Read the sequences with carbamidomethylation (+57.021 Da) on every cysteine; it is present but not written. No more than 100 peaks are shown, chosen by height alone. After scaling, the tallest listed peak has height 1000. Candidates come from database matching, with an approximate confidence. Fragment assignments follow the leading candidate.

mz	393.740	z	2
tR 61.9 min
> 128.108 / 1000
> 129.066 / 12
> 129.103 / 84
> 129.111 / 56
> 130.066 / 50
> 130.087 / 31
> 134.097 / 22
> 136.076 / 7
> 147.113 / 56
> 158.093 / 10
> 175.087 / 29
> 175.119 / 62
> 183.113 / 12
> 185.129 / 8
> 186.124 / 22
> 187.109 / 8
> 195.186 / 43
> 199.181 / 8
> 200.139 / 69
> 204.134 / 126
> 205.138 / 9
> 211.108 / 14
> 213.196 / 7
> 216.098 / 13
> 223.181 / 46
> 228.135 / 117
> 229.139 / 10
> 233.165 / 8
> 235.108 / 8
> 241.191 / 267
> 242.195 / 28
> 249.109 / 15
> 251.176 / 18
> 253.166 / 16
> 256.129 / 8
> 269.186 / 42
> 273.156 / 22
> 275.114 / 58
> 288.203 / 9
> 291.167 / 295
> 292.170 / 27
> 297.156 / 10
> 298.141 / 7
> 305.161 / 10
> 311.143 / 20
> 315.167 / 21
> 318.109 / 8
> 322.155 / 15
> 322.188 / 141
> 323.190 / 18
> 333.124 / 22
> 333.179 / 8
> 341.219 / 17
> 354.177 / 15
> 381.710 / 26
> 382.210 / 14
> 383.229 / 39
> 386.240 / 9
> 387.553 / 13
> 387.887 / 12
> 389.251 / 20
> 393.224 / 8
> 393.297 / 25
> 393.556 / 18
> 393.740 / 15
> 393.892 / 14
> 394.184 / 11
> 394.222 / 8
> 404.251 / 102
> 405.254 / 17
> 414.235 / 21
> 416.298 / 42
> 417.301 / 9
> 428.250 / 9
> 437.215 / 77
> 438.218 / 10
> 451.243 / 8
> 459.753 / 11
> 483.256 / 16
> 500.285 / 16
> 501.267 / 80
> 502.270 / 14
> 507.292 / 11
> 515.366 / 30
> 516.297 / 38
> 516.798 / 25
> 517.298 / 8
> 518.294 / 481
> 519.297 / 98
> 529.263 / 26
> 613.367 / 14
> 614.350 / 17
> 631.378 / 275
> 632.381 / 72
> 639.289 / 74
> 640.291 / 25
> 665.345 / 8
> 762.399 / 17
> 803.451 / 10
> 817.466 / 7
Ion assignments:
| m/z | ion |
|---|---|
| 128.108 | a1 |
| 129.103 | y1-H2O |
| 129.111 | a1 iso1 |
| 130.087 | y1-NH3 |
| 147.113 | y1 |
| 186.124 | y2-H2O |
| 187.109 | y2-NH3 |
| 200.139 | int. IN-CO |
| 204.134 | y2 |
| 205.138 | y2 iso1 |
| 228.135 | int. IN |
| 229.139 | int. IN iso1 |
| 241.191 | a2 |
| 242.195 | a2 iso1 |
| 251.176 | b2-H2O |
| 269.186 | b2 |
| 273.156 | y3-H2O |
| 291.167 | y3 |
| 292.170 | y3 iso1 |
| 297.156 | int. NLS-H2O |
| 315.167 | int. NLS |
| 341.219 | int. INL |
| 383.229 | b3 |
| 386.240 | y4-H2O |
| 393.740 | precursor++ |
| 404.251 | y4 |
| 405.254 | y4 iso1 |
| 428.250 | int. INLS |
| 500.285 | y5-H2O |
| 501.267 | y5-NH3 |
| 502.270 | y5-NH3 iso1 |
| 518.294 | y5 |
| 519.297 | y5 iso1 |
| 613.367 | y6-H2O |
| 614.350 | y6-NH3 |
| 631.378 | y6 |
| 632.381 | y6 iso1 |
Candidates, best first:
  [+42.0106]-LINLSGK - 80%
Observed mass: 785.465 Da

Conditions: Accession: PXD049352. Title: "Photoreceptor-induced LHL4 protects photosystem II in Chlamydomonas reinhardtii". Sample origin: Chlamydomonas reinhardtii. Peptides were generated by digestion with trypsin. The mass spectrometer was Orbitrap Exploris 480.